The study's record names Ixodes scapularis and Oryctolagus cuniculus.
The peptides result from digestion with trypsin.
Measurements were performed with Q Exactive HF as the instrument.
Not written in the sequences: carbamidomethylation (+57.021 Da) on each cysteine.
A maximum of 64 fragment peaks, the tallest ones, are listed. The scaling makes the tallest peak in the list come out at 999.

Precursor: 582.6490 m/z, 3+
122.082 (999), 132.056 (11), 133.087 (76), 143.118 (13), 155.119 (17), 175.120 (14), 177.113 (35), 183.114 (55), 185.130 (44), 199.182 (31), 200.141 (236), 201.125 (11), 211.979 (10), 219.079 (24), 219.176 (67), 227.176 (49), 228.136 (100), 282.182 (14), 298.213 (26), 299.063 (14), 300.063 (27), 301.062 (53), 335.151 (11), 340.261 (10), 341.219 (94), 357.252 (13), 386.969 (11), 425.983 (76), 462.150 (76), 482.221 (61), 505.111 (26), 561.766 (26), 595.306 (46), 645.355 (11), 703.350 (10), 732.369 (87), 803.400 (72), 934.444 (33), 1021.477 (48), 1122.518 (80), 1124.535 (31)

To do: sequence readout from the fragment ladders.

Since the precursor at m/z 582.6490 has charge 3+, its neutral mass is 1744.925 Da.

y ladder, starting at 19.018 for water plus a proton, read from the C-terminus:
y1 175.120: +156.102 = R
y2 335.151: +160.031 = C(+57.02)
y3 482.221: +147.070 = F
y4 595.306: +113.085 = L/I
y5 732.369: +137.063 = H
y6 803.400: +71.031 = A
y7 934.444: +131.044 = M
y8 1021.477: +87.033 = S
y9 1122.518: +101.041 = T
Remainder from the last y ion to MH+: 623.41 = an unassigned stretch

b ions, from the N-terminus, starting at a proton (1.007):
b2 228.136: +227.129 = possibly A + R, or L/I + N, or Q + V (order not shown)
b3 341.219: +113.083 = L/I

b 341.219 plus y 1122.518 differs from the neutral mass plus two protons by 283.20 = an unassigned stretch

Result: [227.129 Da]L[283.20 Da]TSMAHLFCR, incomplete where a mass is shown. L stands for leucine or isoleucine, which have the same mass.

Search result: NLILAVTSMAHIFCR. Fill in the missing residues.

NL accounts for the 227.129 gap (calc. 227.127).
LAV accounts for the 283.20 gap (calc. 283.190).
The whole peptide comes to 1744.912 Da, against 1744.925 measured.

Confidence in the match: firm, 99%
Peak labels:
a(2)+: 200.141
b(2)+: 228.136
b(3)+: 341.219
y(5)+: 732.369
y(9)+: 1122.518
y(6)+: 803.400
y(3)+: 482.221
y(8)+: 1021.477
y(4)+: 595.306
y(7)+: 934.444
int ILA: 298.213
y(9)++: 561.766
y(1)+: 175.120
y(2)+: 335.151
int LIL: 340.261
y(12)++: 703.350